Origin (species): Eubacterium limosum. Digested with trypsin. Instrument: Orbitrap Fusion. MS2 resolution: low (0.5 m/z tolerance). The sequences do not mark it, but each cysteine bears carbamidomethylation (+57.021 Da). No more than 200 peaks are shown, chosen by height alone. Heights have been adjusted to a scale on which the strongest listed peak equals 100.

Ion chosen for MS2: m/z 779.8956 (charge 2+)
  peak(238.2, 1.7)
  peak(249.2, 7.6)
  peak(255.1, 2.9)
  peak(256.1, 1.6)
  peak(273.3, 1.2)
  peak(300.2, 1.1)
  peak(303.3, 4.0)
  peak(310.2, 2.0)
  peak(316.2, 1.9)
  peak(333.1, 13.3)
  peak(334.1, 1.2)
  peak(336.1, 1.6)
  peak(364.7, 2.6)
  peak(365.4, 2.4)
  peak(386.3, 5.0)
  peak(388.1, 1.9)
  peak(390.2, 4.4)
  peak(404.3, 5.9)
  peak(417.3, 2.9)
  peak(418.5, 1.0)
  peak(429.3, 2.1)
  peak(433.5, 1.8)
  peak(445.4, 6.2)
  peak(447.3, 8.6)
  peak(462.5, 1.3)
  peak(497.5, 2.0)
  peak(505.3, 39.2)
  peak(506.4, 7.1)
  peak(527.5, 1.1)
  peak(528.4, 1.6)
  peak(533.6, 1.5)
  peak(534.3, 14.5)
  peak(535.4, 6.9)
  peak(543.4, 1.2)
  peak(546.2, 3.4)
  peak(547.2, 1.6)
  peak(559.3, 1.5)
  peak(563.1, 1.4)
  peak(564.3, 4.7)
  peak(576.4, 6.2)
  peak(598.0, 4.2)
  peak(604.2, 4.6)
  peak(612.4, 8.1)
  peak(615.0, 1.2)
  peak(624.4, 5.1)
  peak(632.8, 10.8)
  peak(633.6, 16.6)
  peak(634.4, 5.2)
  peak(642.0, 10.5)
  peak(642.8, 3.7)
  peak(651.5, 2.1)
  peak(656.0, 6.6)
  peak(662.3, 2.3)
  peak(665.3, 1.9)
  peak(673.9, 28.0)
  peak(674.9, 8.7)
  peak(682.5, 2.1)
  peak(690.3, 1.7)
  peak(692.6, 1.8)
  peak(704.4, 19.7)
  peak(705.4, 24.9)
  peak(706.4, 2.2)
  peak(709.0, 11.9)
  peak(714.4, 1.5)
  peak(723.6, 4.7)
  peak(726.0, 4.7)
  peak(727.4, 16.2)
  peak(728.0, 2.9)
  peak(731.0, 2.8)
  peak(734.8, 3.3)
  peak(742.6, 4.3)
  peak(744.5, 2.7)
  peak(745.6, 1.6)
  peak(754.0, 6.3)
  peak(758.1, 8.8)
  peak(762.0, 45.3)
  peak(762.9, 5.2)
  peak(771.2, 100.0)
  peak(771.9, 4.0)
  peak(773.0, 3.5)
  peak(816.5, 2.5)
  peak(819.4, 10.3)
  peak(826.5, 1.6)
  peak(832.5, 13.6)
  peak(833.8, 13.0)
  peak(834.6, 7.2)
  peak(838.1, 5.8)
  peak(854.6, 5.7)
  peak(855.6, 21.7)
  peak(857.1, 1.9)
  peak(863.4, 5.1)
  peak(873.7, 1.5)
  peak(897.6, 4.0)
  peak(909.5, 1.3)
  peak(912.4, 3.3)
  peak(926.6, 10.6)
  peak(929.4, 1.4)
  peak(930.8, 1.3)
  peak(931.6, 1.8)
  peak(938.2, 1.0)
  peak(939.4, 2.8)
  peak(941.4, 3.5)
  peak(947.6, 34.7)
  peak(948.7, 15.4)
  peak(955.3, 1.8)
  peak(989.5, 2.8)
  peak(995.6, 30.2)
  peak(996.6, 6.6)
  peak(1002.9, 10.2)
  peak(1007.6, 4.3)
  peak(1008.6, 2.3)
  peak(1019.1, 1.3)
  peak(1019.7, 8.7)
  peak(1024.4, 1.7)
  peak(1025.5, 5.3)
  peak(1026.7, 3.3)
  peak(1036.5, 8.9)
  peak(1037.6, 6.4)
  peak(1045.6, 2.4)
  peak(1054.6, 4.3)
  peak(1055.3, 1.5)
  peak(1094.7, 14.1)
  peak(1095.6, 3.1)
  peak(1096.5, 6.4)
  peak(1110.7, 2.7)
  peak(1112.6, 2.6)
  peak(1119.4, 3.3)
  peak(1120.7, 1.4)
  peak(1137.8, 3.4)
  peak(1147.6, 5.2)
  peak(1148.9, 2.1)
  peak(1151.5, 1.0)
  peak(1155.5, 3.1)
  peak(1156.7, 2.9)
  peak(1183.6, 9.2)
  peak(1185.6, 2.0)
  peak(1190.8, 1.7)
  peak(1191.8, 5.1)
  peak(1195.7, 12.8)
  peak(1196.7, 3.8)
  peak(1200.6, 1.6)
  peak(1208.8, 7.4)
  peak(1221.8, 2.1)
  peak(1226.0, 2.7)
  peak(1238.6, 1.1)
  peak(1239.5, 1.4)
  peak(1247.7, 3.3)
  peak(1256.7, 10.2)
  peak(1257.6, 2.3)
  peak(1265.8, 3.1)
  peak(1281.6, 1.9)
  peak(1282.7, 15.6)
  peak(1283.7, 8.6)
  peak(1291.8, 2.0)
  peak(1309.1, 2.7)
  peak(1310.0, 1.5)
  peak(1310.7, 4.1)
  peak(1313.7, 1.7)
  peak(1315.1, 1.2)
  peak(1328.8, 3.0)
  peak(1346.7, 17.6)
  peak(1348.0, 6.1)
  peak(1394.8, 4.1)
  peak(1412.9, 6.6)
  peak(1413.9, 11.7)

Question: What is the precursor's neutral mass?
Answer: First m/z − 1.00728, then × 2: 1557.777 Da.

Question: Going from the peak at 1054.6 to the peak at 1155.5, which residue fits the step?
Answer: The spacing of 100.9 matches threonine (T), whose residue mass is 101.0.

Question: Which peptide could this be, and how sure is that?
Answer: IYSTFNQTVTATGR
Probability correct: 99%

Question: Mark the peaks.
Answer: 249.2: a2, 333.1: y3, 386.3: y4-18, 404.3: y4, 447.3: b4-18, 505.3: y5, 506.4: y5 M+1, 612.4: b5, 642.0: y12^2, 705.4: y7, 706.4: y7 M+1, 771.2: prec-18^2, 816.5: y8-17, 947.6: y9, 948.7: y9 M+1, 1036.5: b9-18, 1054.6: b9, 1094.7: y10, 1095.6: y10 M+1, 1155.5: b10, 1195.7: y11, 1196.7: y11 M+1, 1282.7: y12, 1283.7: y12 M+1, 1310.7: b12-17